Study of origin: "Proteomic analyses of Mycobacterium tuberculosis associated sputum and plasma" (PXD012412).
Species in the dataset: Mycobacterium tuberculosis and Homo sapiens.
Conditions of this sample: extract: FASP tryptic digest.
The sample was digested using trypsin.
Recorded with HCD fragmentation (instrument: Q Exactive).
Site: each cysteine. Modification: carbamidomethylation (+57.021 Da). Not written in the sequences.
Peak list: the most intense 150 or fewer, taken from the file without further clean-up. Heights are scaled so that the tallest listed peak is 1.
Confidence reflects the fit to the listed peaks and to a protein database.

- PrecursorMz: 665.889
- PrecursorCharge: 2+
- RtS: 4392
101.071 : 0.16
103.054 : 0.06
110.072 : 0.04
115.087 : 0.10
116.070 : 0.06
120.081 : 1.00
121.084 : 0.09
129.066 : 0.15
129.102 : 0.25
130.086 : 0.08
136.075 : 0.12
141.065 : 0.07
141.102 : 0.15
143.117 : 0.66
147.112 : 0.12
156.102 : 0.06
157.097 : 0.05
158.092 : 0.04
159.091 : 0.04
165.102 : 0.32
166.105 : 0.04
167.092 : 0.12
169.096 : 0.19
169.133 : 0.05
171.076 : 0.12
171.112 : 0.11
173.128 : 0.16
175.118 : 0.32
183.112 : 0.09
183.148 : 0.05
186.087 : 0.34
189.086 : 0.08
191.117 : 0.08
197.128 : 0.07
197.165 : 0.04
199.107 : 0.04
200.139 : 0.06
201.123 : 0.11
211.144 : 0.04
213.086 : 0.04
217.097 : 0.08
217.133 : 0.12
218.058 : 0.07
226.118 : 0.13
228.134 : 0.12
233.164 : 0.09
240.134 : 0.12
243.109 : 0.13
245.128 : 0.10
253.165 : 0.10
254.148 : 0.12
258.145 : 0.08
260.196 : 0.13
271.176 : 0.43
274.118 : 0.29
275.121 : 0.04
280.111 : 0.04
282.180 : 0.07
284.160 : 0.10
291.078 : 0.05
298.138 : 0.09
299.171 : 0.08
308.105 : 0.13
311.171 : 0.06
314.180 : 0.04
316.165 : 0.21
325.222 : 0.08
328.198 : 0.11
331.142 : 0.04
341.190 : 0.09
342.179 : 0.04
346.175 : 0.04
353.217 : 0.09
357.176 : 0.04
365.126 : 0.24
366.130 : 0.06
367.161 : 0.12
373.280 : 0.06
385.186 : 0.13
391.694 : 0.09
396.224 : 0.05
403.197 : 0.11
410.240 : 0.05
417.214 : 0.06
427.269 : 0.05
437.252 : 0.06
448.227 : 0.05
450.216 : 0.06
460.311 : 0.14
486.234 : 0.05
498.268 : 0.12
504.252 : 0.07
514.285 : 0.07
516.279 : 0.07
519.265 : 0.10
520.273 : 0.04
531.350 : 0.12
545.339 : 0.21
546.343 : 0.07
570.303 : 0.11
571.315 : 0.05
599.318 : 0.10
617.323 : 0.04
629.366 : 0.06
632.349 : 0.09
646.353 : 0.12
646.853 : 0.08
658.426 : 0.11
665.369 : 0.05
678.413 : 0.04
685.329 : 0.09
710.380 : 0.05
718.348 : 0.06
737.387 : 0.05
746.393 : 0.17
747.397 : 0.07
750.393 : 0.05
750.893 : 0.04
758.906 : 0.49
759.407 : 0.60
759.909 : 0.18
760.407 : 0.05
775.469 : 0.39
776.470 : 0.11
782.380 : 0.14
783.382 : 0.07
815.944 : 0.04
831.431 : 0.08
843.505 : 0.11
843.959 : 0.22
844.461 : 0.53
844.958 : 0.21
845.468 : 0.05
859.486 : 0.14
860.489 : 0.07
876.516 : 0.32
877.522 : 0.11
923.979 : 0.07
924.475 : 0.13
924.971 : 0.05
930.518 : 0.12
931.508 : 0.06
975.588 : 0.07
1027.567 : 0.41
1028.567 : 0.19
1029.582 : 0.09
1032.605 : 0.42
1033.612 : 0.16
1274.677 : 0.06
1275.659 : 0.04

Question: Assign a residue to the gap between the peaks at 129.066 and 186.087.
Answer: Subtraction gives 57.021, which matches the residue mass of glycine (G) (57.021).

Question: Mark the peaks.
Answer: 101.071 (a2) | 120.081 (imm(F)) | 121.084 (imm(F) M+1) | 129.066 (b2) | 129.102 (y1-H2O) | 130.086 (y1-NH3) | 147.112 (y1) | 158.092 (a3) | 186.087 (b3) | 228.134 (GIG internal) | 240.134 (GVT-H2O internal) | 258.145 (GVT internal) | 260.196 (y2) | 271.176 (a4) | 299.171 (b4) | 316.165 (PFA internal) | 346.175 (TPF internal) | 373.280 (y3) | 403.197 (PFAS internal) | 417.214 (TPFA internal) | 437.252 (b6-H2O) | 460.311 (y4) | 516.279 (PFASI internal) | 531.350 (y5) | 629.366 (PFASIL internal) | 678.413 (y6) | 775.469 (y7) | 776.470 (y7 M+1) | 859.486 (y8-NH3) | 860.489 (y8-NH3 M+1) | 876.516 (y8) | 877.522 (y8 M+1) | 975.588 (y9) | 1032.605 (y10) | 1033.612 (y10 M+1)

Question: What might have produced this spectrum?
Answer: GAGIGVTPFASILK
P(correct): 0.99